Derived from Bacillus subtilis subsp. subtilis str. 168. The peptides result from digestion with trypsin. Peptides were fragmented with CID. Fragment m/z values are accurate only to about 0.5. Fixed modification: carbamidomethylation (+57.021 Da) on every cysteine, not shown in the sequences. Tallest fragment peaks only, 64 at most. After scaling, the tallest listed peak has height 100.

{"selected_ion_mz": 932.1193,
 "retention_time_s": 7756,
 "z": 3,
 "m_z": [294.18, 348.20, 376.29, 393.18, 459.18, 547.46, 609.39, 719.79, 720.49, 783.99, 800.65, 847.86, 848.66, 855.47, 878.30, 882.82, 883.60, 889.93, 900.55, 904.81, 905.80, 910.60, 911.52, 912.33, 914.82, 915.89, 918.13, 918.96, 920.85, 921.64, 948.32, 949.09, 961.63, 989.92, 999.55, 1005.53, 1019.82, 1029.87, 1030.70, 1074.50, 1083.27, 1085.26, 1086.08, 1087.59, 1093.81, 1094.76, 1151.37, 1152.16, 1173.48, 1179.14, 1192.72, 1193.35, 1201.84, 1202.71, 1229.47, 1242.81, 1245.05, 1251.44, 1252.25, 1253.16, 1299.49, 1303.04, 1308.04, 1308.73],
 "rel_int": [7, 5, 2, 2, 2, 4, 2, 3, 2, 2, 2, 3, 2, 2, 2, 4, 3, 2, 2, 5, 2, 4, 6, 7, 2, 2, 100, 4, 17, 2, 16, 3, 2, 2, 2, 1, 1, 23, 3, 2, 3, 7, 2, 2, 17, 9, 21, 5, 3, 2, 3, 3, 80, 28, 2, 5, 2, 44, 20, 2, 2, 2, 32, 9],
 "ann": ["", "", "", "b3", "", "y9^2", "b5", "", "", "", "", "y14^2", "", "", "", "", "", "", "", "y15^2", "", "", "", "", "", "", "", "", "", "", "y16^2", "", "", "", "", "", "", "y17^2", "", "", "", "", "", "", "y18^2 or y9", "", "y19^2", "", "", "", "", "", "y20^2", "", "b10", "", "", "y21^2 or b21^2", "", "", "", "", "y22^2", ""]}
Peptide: [+43.0058]-HLVTDQYSLEQTQDAMERALQFK, 0.85 / something unlisted, 0.15
Modified residues: carbamylation on the N-terminus
Elemental formula: C120H188N34O41S
Theoretical neutral mass: 2793.3392 Da
Precursor error: -1.1 ppm
Explained intensity: 45%
Bond coverage: 10 of 22
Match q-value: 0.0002
Protein match: Sorbitol dehydrogenase (gutB, Q06004)
Location: 319-341
Organism: Bacillus subtilis
Observed mass: 2793.336 Da